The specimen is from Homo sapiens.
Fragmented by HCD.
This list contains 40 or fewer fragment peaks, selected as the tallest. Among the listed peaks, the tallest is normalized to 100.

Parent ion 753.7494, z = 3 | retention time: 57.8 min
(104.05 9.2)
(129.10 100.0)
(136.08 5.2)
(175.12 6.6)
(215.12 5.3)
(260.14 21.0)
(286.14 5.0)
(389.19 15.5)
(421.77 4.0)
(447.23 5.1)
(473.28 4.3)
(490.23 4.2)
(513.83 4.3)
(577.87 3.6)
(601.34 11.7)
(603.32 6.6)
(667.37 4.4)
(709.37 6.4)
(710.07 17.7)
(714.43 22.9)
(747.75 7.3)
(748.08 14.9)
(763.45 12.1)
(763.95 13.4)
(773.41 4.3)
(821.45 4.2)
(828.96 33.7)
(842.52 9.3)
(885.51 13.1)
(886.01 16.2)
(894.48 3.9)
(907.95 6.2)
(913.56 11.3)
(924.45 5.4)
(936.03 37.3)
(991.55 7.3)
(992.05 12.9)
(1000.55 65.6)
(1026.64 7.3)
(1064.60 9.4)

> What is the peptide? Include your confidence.
1. MKETIMNQEKLAKLQAQVR (99%)

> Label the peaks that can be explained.
104.05: imm M, 175.12: y1, 260.14: b2, 389.19: b3, 421.77: y7(2+), 473.28: y4, 490.23: b4, 513.83: y9(2+), 577.87: y10(2+), 601.34: y5, 603.32: b5, 667.37: y17(3+), 709.37: b12(2+), 710.07: y18(3+), 714.43: y6, 747.75: parent-18(3+), 748.08: parent-17(3+), 763.45: y13(2+), 763.95: y13(2+)+i, 773.41: b13(2+), 828.96: y14(2+), 842.52: y7, 885.51: y15(2+), 886.01: y15(2+)+i, 913.56: y8, 936.03: y16(2+), 991.55: y17-18(2+), 992.05: y17-17(2+), 1000.55: y17(2+), 1026.64: y9, 1064.60: y18(2+)